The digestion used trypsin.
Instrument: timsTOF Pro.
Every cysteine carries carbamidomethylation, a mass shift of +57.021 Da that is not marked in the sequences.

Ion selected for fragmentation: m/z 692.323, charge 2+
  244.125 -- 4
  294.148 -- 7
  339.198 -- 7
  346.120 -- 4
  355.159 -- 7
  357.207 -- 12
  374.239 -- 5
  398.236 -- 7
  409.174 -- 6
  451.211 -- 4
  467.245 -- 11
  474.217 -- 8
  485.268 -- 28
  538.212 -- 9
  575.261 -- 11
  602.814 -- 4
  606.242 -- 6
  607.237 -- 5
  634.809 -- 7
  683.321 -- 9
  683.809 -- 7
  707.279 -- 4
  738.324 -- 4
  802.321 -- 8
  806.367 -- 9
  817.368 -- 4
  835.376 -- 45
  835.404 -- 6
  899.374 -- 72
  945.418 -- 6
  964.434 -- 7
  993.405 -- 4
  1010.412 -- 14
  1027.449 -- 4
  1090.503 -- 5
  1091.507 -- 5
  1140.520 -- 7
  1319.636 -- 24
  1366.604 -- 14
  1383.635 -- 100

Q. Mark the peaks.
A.
m/z 294.148: y2+
m/z 409.174: y3+
m/z 538.212: y4+
m/z 802.321: y6+
m/z 899.374: y7+
m/z 1027.449: y8+
m/z 1140.520: y9+
m/z 634.809: y10++
m/z 244.125: b2+
m/z 357.207: b3+
m/z 485.268: b4+
m/z 1090.503: b9+
m/z 474.217: y4-CH4SO+
m/z 575.261: y5-CH4SO+
m/z 738.324: y6-CH4SO+
m/z 835.376: y7-CH4SO+
m/z 1010.412: y8-NH3+
m/z 602.814: y10-CH4SO++
m/z 339.198: b3-H2O+
m/z 683.321: parent-H2O++
m/z 683.809: parent-NH3++
m/z 1383.635: parent+
m/z 346.120: TED internal
m/z 1091.507: b9+ isotope

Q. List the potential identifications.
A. DKLQPYTEDM[Oxidation]K
Match confidence: 0.99
Also possible: n/a